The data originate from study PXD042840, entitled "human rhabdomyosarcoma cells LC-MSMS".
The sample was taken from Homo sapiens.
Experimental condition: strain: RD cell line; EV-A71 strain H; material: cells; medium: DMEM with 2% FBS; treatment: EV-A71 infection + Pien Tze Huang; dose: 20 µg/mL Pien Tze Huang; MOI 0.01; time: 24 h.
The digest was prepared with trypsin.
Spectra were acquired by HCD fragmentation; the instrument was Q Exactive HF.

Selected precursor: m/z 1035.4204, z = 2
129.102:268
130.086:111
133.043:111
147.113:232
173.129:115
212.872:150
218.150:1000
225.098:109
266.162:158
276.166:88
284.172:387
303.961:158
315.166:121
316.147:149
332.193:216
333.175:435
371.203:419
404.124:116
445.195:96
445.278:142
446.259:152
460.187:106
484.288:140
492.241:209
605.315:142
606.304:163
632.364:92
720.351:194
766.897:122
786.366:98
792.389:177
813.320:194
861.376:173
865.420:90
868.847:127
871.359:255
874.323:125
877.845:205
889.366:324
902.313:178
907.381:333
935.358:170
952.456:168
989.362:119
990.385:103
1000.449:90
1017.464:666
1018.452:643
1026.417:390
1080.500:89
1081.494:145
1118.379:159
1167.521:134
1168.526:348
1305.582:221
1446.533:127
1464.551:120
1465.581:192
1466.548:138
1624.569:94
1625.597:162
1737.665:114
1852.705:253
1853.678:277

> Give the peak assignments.
y1: 147.113
y2: 218.150
y3: 333.175
y4: 446.259
y8: 865.420
y9: 952.456
y10: 1081.494
y11: 1168.526
y12: 1305.582
y13: 1465.581
y14 2+: 813.320
y15 2+: 877.845
y16 2+: 935.358
b3: 316.147
b4: 445.195
b7: 902.313
b8: 989.362
b9: 1118.379
b13: 1464.551
b14: 1624.569
b15: 1737.665
b16: 1852.705
y1-H2O: 129.102
y1-NH3: 130.086
y3-H2O: 315.166
y15-H2O 2+: 868.847
b13-H2O: 1446.533
a2: 173.129
a7: 874.323
precursor-H2O 2+: 1026.417
int HS: 225.098
int AC(cam)LN(deam): 460.187
Imm-C(cam): 133.043

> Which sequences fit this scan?
SLDEC(cam)C(cam)HSESSTAC(cam)LN(deam)AK (confidence 0.98)

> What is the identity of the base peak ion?
The signal at m/z 218.150 corresponds to y2, namely the last 2 residues (AK), charge 1+.

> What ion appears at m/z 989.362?
m/z 989.362 is labelled b8, which refers to the first 8 residues (SLDECCHS), charge 1+.

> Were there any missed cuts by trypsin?
There are none.